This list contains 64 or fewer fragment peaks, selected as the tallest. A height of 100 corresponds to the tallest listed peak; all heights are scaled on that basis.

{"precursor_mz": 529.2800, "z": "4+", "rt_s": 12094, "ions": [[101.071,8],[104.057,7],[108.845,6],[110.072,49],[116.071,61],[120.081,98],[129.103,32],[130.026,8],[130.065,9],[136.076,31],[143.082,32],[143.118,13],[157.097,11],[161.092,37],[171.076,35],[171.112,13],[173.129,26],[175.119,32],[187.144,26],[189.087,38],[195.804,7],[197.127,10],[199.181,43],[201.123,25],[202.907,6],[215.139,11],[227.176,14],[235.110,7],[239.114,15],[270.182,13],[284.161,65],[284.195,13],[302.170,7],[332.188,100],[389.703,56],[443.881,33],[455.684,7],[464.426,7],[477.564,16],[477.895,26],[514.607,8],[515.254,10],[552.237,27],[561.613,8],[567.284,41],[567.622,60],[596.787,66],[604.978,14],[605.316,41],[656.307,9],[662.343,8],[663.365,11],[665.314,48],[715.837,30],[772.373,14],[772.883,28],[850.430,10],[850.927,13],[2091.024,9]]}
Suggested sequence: STLLGVLTHGELDN[+0.9840]GRGFAR (confident)
Formula: C91H148N28O30
Theoretical neutral mass: 2113.0916 Da
Mass error: -0.3 ppm
Taxon: Homo sapiens
Marked peaks: 110.07 immonium H, 120.08 immonium F, 129.10 int GV-CO, 143.12 int LG-CO, 157.10 int GV, 161.09 a2, 171.08 b2-H2O, 171.11 int LG, 175.12 y1, 187.14 int TL-CO, 189.09 b2, 197.13 int TL-H2O, 199.18 int LL-CO, 215.14 int TL, 227.18 int LL, 239.11 int TH, 270.18 int LGV, 284.16 b3-H2O, 284.20 int LLG, 302.17 b3, 332.19 y6²⁺, 389.70 y7²⁺, 443.88 y12³⁺, 477.56 y13³⁺, 477.90 y13³⁺ iso1, 515.25 y14³⁺, 567.28 y16³⁺, 567.62 y16³⁺ iso1, 596.79 y11²⁺, 604.98 y17³⁺, 656.31 y12-H2O²⁺, 663.37 y6, 665.31 y12²⁺, 715.84 y13²⁺, 772.37 y14²⁺, 850.43 y16²⁺, 850.93 y16²⁺ iso1

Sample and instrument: This sample is of Homo sapiens origin. Recorded for this sample: material: formalin-fixed paraffin-embedded tumor tissue; clinical group: diffuse large B-cell lymphoma; mixed: patient tumor and super-SILAC cell line standard; extract: tryptic peptides, strong anion exchange fractionation. The peptides result from digestion with trypsin. The spectra were recorded with HCD fragmentation.